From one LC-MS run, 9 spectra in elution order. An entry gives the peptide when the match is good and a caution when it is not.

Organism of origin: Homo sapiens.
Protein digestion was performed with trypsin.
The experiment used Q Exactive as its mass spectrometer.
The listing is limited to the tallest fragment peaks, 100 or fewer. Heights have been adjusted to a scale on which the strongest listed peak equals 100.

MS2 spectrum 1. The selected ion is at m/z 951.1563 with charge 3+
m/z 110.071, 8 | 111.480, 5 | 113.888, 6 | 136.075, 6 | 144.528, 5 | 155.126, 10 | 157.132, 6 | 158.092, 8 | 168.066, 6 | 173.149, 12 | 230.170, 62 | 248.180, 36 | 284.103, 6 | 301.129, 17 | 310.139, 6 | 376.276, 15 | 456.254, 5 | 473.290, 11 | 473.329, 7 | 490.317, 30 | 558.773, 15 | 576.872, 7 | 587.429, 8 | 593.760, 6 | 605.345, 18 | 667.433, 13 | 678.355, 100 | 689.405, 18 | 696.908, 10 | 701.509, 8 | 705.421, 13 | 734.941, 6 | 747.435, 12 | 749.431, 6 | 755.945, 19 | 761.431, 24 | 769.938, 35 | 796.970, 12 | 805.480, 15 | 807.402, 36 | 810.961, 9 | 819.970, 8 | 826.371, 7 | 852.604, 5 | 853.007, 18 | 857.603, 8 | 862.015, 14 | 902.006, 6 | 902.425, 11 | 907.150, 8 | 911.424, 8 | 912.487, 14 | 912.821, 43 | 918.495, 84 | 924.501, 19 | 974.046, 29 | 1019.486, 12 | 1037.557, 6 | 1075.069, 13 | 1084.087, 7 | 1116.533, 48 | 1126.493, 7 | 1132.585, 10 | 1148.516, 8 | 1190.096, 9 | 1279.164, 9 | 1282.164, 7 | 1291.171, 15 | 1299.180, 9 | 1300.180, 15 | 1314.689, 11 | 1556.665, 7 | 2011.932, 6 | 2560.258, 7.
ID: [TMT6plex]-K[TMT6plex]RPSRS[Phospho]QEEVPPDSDDNK[TMT6plex] 65%; else [TMT6plex]-K[TMT6plex]RPS[Phospho]RSQEEVPPDSDDNK[TMT6plex] 30%
Same sequence; the site is what is uncertain.
Assigned peaks (first sequence): 230.170 [whole tag], 310.139 [int PPD], 376.276 [y1], 473.290 [y2-NH3], 490.317 [y2], 558.773 [y8²⁺], 576.872 [b6-H3PO4²⁺], 587.429 [b1], 605.345 [y3], 705.421 [b8-H3PO4²⁺], 769.938 [b9-H3PO4²⁺], 807.402 [y5], 918.495 [parent-H3PO4³⁺], 974.046 [b13-H3PO4²⁺], 1019.486 [y7], 1075.069 [b15-H3PO4²⁺], 1116.533 [y8], 1132.585 [b16-H3PO4²⁺]

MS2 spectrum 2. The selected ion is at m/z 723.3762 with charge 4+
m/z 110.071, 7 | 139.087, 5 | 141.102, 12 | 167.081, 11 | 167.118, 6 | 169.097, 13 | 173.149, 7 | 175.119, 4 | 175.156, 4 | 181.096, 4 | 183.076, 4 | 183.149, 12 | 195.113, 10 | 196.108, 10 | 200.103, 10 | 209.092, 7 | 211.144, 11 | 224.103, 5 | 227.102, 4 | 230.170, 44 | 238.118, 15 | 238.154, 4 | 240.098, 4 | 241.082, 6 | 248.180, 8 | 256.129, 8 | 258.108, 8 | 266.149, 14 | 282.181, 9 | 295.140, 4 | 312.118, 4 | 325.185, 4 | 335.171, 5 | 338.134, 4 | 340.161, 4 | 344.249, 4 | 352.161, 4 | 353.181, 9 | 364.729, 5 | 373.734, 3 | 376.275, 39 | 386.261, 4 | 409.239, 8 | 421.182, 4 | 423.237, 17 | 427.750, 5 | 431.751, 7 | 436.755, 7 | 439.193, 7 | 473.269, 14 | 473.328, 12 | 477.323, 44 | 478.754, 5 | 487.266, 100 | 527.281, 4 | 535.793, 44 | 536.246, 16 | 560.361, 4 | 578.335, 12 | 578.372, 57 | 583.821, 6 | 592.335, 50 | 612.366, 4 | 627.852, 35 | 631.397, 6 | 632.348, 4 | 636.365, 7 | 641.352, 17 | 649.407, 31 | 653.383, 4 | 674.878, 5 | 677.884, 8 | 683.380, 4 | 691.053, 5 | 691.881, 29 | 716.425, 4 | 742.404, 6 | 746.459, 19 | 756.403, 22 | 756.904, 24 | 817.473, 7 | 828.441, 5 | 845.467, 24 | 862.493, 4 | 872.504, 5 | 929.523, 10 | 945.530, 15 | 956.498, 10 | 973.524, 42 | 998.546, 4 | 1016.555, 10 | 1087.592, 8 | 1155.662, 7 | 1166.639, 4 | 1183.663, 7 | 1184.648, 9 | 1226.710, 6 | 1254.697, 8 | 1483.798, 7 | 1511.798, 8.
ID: [TMT6plex]-RATASEQPLAQEPPASGGS[Phospho]PATTK[TMT6plex] 98%
Assigned peaks: 141.102 [int PA-CO], 167.118 [int PP-CO], 169.097 [int PA], 183.149 [int PL-CO], 195.113 [int PP], 200.103 [int AQ], 209.092 [int EP-H2O], 211.144 [int PL], 227.102 [int EP], 230.170 [whole tag], 238.118 [int PAS-H2O], 240.098 [int EQ-H2O], 256.129 [int PAS], 258.108 [int EQ], 266.149 [int PPA], 282.181 [int PLA], 353.181 [int PPAS], 364.729 [y5-H2O²⁺], 373.734 [y5²⁺], 376.275 [y1], 423.237 [b6²⁺], 436.755 [y7-H3PO4²⁺], 477.323 [y2], 478.754 [b7-NH3²⁺], 487.266 [b7²⁺], 527.281 [b8-NH3²⁺], 535.793 [b8²⁺], 560.361 [y3-H2O], 578.372 [y3], 583.821 [b9-NH3²⁺], 592.335 [b9²⁺], 612.366 [b4-NH3], 627.852 [b10²⁺], 631.397 [y4-H2O], 641.352 [y12-H3PO4²⁺], 649.407 [y4], 691.881 [b11²⁺], 716.425 [b5], 746.459 [y5], 756.403 [b12²⁺], 756.904 [b12²⁺+i], 817.473 [a6], 828.441 [b6-NH3], 845.467 [b6], 872.504 [y7-H3PO4], 929.523 [y8-H3PO4], 945.530 [a7], 956.498 [b7-NH3], 973.524 [b7], 1016.555 [y9-H3PO4], 1087.592 [y10-H3PO4], 1155.662 [a9], 1166.639 [b9-NH3], 1183.663 [b9], 1184.648 [y11-H3PO4], 1226.710 [a10], 1254.697 [b10], 1483.798 [a12], 1511.798 [b12]

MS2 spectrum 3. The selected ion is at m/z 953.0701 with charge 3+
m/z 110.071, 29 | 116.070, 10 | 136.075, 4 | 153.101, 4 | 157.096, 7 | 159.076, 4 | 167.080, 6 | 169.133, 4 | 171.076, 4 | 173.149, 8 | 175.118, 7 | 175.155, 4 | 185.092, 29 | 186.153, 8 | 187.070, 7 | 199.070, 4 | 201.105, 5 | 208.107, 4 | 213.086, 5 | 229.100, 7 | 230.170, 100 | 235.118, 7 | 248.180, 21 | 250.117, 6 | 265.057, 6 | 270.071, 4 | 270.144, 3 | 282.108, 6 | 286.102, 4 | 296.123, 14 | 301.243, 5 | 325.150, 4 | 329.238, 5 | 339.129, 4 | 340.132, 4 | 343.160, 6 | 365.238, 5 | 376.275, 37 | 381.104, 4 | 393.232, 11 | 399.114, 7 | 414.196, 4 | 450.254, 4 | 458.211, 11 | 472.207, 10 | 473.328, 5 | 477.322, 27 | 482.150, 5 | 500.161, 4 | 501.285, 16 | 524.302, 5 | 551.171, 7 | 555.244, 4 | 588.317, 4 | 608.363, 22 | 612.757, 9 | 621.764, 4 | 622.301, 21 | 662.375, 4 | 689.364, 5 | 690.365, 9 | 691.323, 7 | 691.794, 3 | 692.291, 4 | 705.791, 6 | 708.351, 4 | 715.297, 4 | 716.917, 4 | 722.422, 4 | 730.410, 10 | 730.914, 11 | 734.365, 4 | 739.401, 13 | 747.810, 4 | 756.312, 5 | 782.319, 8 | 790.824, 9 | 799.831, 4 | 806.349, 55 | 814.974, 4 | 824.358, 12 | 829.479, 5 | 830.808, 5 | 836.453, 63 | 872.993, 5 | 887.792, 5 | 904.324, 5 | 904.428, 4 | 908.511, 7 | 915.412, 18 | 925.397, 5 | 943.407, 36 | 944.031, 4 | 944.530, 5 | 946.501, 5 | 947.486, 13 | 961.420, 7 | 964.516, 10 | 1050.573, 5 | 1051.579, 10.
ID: [TMT6plex]-YGGDS[Phospho]DHPSDGET[Phospho]SVQPMMTK[TMT6plex] 45%; else [TMT6plex]-YGGDS[Phospho]DHPSDGETS[Phospho]VQPMMTK[TMT6plex] 30%; else [TMT6plex]-YGGDS[Phospho]DHPS[Phospho]DGETSVQPMMTK[TMT6plex] 15%
Same sequence; the site is what is uncertain.
Assigned peaks (first sequence): 110.071 [imm(H)], 136.075 [imm(Y)], 230.170 [whole tag], 365.238 [a1], 376.275 [y1], 393.232 [b1], 450.254 [b2], 472.207 [b7-H3PO4²⁺], 477.322 [y2], 608.363 [y3], 621.764 [b10-H3PO4²⁺], 622.301 [b4], 691.323 [b5-H3PO4], 739.401 [y4], 806.349 [b6-H3PO4], 836.453 [y5], 904.324 [b6], 943.407 [b7-H3PO4], 946.501 [y6-H2O], 947.486 [y6-NH3], 964.516 [y6]

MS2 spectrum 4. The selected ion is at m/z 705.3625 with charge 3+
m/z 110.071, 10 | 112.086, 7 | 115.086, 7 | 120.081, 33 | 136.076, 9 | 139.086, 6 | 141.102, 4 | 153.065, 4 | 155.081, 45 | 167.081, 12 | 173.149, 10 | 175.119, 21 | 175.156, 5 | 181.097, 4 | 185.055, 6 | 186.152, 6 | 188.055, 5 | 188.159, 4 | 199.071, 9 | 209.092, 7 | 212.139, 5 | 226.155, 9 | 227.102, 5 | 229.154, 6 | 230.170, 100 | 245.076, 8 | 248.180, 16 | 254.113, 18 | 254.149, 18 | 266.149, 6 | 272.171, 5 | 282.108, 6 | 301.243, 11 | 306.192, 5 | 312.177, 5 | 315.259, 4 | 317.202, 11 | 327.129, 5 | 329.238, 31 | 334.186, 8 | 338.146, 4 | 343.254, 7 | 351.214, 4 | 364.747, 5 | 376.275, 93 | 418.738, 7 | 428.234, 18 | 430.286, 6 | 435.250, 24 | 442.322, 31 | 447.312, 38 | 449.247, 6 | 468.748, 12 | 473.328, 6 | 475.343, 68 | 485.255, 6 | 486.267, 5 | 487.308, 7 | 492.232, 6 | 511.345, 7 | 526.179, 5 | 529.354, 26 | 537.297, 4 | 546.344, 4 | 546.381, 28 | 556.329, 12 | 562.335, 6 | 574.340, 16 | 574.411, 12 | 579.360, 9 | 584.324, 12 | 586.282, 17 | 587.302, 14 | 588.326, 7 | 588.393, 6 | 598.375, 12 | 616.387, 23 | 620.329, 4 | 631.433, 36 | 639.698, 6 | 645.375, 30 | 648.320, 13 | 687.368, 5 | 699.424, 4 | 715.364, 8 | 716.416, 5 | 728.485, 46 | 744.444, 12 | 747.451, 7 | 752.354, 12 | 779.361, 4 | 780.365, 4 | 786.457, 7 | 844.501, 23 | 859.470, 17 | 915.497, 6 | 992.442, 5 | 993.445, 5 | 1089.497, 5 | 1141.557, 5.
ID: [TMT6plex]-VLSST[Phospho]SEEDEPGVVK[TMT6plex] 50%; else [TMT6plex]-VLSSTS[Phospho]EEDEPGVVK[TMT6plex] 45%
Same sequence; the site is what is uncertain.
Assigned peaks (first sequence): 230.170 [whole tag], 254.149 [int PGV], 301.243 [a1], 329.238 [b1], 364.747 [y5²⁺], 376.275 [y1], 442.322 [b2], 475.343 [y2], 511.345 [b3-H2O], 529.354 [b3], 574.411 [y3], 588.393 [a4], 598.375 [b4-H2O], 616.387 [b4], 631.433 [y4], 699.424 [b5-H3PO4], 728.485 [y5], 786.457 [b6-H3PO4], 915.497 [b7-H3PO4]

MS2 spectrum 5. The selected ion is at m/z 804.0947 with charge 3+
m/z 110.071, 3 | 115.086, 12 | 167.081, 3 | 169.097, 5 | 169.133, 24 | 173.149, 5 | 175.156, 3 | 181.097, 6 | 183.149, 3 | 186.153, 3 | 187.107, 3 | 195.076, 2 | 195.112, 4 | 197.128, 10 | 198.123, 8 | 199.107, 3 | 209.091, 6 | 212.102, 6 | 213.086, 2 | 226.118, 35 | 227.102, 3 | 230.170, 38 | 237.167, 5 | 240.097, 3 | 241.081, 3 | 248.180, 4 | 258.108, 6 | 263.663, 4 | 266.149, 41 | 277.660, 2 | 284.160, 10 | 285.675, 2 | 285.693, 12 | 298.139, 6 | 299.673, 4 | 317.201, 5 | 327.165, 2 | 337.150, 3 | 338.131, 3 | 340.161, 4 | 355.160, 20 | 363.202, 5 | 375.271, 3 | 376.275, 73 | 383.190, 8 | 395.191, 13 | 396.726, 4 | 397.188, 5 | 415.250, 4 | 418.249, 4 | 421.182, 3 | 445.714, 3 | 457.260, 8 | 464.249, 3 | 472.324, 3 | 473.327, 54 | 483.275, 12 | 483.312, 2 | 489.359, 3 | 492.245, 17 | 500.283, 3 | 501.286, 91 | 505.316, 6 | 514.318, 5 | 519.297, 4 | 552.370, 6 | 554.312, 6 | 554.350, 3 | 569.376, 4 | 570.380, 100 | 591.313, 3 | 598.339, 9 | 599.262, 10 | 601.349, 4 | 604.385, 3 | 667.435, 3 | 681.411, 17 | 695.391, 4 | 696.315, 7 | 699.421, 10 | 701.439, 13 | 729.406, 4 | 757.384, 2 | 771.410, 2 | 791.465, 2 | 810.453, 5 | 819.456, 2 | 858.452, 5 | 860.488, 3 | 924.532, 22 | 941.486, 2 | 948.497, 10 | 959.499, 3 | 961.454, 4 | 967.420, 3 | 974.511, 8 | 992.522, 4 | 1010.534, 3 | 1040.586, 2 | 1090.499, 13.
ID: [TMT6plex]-STT[Phospho]PPPAEPVSLPQEPPK[TMT6plex] 98%
Assigned peaks: 169.097 [int PA], 169.133 [int PV-CO], 187.107 [int VS], 195.112 [int PP], 197.128 [int PV], 198.123 [int PQ-CO], 199.107 [int EP-CO], 209.091 [int EP-H2O], 226.118 [int PQ], 227.102 [int EP], 230.170 [whole tag], 237.167 [y2²⁺], 240.097 [int QE-H2O], 258.108 [int QE], 266.149 [int PPA], 284.160 [int PVS], 285.693 [y3²⁺], 298.139 [int PAE], 317.201 [b1], 337.150 [int PQE-H2O], 355.160 [int PQE], 363.202 [int PPPA], 376.275 [y1], 395.191 [int PPAE], 418.249 [b2], 473.327 [y2], 492.245 [int PPPAE], 501.286 [b3-H3PO4], 552.370 [y3-H2O], 554.312 [y8-NH3²⁺], 570.380 [y3], 591.313 [int PPAEPV], 598.339 [b4-H3PO4], 599.262 [b3], 681.411 [y4-H2O], 695.391 [b5-H3PO4], 696.315 [b4], 699.421 [y4], 810.453 [y5-NH3], 924.532 [y6], 961.454 [b7], 992.522 [b8-H3PO4], 1090.499 [b8]

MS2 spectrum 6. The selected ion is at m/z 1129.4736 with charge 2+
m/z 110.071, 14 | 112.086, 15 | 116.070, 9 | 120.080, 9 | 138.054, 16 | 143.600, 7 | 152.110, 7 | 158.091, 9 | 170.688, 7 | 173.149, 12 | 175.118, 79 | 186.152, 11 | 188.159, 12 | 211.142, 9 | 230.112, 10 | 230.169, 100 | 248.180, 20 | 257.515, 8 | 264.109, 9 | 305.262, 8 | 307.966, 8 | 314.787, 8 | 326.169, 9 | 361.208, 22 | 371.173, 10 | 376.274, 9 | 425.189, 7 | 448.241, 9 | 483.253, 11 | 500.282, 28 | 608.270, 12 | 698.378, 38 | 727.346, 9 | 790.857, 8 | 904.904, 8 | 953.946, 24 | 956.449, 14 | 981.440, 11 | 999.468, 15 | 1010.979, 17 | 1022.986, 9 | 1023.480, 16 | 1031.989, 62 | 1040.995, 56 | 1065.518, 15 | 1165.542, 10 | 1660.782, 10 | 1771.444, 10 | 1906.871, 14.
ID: [TMT6plex]-MSC[Carbamidomethyl]FSRPS[Phospho]MS[Phospho]PTPLDR 65%; else [TMT6plex]-MSC[Carbamidomethyl]FS[Phospho]RPSMS[Phospho]PTPLDR 20%
Same sequence; the site is what is uncertain.
Assigned peaks (first sequence): 112.086 [imm(R-NH3)], 120.080 [imm(F)], 158.091 [y1-NH3], 175.118 [y1], 230.169 [whole tag], 326.169 [int PLD], 361.208 [b1], 448.241 [b2], 483.253 [y4-NH3], 500.282 [y4], 608.270 [b3], 698.378 [y6], 981.440 [b6-NH3]

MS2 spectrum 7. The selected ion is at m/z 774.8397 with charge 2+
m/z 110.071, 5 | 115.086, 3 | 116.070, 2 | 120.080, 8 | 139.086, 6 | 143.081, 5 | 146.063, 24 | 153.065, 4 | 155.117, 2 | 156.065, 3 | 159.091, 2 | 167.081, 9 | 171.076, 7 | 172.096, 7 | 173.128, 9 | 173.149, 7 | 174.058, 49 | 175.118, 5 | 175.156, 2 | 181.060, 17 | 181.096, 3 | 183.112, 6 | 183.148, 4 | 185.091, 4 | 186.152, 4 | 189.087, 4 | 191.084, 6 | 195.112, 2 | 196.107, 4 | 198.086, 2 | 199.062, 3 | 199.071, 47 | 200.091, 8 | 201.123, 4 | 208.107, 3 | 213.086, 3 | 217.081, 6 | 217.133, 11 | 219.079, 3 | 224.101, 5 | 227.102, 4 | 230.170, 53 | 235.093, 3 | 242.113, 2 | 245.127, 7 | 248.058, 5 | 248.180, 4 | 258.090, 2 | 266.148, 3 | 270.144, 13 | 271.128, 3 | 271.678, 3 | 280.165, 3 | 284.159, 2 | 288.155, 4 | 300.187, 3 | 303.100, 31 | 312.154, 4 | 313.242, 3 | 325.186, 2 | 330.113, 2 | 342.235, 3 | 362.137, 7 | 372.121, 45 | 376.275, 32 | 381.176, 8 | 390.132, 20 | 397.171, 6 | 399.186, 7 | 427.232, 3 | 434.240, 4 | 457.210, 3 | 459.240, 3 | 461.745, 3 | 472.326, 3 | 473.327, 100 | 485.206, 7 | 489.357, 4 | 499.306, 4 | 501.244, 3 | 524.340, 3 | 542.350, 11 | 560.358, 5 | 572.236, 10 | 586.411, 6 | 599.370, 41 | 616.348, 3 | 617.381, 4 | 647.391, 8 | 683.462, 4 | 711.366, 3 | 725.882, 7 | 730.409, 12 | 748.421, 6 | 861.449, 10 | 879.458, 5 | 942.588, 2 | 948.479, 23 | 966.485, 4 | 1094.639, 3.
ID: [Acetyl]-MESIS[Phospho]MMGSPK[TMT6plex] 80%; else [Acetyl]-MESISMMGS[Phospho]PK[TMT6plex] 20%
Same sequence; the site is what is uncertain.
Assigned peaks (first sequence): 146.063 [a1], 167.081 [int SP-H2O], 173.128 [int SI-CO], 174.058 [b1], 183.112 [int SI-H2O], 185.091 [int SP], 189.087 [int ES-CO], 199.071 [int ES-H2O], 201.123 [int SI], 217.081 [int ES], 224.101 [int GSP-H2O], 230.170 [whole tag], 242.113 [int GSP], 303.100 [b2], 362.137 [a3], 372.121 [b3-H2O], 376.275 [y1], 390.132 [b3], 473.327 [y2], 485.206 [b4-H2O], 542.350 [y3-H2O], 560.358 [y3], 572.236 [b5-H3PO4], 599.370 [y4-H2O], 617.381 [y4], 730.409 [y5-H2O], 748.421 [y5], 861.449 [y6-H2O], 879.458 [y6], 948.479 [y7-H3PO4]

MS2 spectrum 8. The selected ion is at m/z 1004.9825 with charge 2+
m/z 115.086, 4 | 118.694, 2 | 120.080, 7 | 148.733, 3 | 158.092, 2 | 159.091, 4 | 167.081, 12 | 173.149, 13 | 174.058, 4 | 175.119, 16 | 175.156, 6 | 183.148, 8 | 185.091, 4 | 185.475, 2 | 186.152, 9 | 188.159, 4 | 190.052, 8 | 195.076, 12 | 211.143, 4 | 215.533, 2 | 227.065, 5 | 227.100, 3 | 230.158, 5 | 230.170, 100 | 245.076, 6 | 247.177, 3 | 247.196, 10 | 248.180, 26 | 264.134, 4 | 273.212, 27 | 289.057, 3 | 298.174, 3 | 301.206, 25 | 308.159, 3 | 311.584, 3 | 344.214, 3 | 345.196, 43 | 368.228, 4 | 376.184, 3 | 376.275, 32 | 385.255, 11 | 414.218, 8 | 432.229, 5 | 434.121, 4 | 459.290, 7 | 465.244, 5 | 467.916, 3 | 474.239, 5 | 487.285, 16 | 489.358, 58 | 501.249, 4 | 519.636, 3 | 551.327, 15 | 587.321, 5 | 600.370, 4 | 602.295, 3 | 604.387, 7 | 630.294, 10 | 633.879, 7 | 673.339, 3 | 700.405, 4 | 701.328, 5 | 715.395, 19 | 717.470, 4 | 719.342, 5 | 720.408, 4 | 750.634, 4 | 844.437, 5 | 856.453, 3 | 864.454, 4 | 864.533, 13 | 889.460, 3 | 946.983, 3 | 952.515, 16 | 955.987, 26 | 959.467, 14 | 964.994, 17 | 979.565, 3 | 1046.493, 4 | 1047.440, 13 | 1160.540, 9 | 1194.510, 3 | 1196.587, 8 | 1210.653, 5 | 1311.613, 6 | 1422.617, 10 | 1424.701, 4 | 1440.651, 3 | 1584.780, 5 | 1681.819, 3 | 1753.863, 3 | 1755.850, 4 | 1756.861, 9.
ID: [TMT6plex]-AWLDEDSNLSPS[Phospho]PLR 80%; else [TMT6plex]-AWLDEDSNLS[Phospho]PSPLR 20%
Same sequence; the site is what is uncertain.
Assigned peaks (first sequence): 158.092 [y1-NH3], 159.091 [imm(W)], 175.119 [y1], 230.170 [whole tag], 273.212 [a1], 298.174 [int LSP], 301.206 [b1], 368.228 [y3-NH3], 385.255 [y3], 459.290 [a2], 487.285 [b2], 551.327 [y5-H3PO4], 600.370 [b3], 715.395 [b4], 844.437 [b5], 952.515 [y9-H3PO4], 955.987 [parent-H3PO4²⁺], 959.467 [b6], 1046.493 [b7], 1160.540 [b8], 1196.587 [y11-H3PO4], 1311.613 [y12-H3PO4], 1424.701 [y13-H3PO4]

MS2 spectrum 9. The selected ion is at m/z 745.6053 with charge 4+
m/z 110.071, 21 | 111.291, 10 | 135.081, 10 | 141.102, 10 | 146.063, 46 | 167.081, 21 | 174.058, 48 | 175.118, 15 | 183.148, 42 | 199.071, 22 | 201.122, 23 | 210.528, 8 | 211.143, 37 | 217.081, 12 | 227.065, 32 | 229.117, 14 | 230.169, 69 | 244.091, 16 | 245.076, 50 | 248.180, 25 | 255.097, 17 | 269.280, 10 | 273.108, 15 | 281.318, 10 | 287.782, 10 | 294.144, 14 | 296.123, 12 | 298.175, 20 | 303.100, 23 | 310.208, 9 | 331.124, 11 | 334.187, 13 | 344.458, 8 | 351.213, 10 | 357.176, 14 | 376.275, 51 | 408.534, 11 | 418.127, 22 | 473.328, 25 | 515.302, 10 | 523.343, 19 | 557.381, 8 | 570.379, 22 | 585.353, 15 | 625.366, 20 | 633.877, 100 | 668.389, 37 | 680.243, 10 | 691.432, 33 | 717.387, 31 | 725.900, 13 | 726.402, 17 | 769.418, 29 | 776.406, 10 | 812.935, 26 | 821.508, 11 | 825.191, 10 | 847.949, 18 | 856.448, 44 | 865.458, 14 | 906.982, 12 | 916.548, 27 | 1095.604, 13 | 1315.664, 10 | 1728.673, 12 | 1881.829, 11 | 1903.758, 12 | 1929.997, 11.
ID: [Acetyl]-MEDLDQSPLVSSSDS[Phospho]PPRPQPAFK[TMT6plex] 99%
Assigned peaks: 146.063 [a1], 174.058 [b1], 183.148 [int PL-CO], 201.122 [int DL-CO], 211.143 [int PL], 217.081 [int ED-CO], 227.065 [int ED-H2O], 229.117 [int DL], 230.169 [whole tag], 244.091 [int DQ], 245.076 [int ED], 298.175 [int SPL], 303.100 [b2], 331.124 [int DQS], 351.213 [int PPR], 357.176 [int LDQ], 376.275 [y1], 418.127 [b3], 523.343 [y2], 585.353 [y8²⁺], 625.366 [y9-NH3²⁺], 633.877 [y9²⁺], 668.389 [y10-H3PO4²⁺], 691.432 [y4], 725.900 [y11-H3PO4²⁺], 726.402 [y11-H3PO4²⁺+i], 769.418 [y12-H3PO4²⁺], 812.935 [y13-H3PO4²⁺], 856.448 [y14-H3PO4²⁺], 916.548 [y6]